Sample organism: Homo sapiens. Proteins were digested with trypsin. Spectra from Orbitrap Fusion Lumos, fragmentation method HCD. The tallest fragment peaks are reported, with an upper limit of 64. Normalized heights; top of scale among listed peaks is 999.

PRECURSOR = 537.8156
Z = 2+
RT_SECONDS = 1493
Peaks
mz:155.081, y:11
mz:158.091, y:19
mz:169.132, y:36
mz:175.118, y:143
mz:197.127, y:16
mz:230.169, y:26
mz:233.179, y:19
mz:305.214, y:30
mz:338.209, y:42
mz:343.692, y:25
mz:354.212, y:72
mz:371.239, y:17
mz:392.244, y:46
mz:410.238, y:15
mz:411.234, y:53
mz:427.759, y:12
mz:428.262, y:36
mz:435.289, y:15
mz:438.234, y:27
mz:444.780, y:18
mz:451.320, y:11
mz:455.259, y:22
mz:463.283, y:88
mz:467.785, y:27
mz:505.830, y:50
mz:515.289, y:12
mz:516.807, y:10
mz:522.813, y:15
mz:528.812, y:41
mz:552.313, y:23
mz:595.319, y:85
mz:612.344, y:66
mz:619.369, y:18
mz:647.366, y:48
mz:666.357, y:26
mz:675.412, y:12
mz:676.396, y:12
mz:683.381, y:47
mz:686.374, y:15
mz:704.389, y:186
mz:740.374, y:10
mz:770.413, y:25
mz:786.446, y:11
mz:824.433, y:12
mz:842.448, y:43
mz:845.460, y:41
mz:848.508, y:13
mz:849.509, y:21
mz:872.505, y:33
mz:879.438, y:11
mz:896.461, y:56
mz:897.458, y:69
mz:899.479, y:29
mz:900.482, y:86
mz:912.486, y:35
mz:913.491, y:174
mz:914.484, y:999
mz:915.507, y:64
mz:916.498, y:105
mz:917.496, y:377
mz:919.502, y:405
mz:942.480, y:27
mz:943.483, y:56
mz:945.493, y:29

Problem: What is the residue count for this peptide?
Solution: 8 residues.

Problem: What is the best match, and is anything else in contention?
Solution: [TMTpro]-SAPSGPVR (99%)

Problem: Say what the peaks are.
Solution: 704.389 is b(5), 175.118 is y(1), 463.283 is b(2), 595.319 is y(6)-NH3, 354.212 is y(3)-NH3, 612.344 is y(6), 411.234 is y(4)-NH3, 647.366 is b(4), 683.381 is y(7), 392.244 is b(1), 528.812 is prec-H2O^2+, 428.262 is y(4), 305.214 is intact tag, 438.234 is internal-PSGPV, 666.357 is y(7)-NH3, 158.091 is y(1)-NH3, 619.369 is a(4), 371.239 is y(3), 686.374 is b(5)-H2O, 435.289 is a(2), 676.396 is a(5), 515.289 is y(5)

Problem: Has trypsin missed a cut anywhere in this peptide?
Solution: Zero missed sites.

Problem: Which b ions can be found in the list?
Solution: b1, b2, b4 and b5.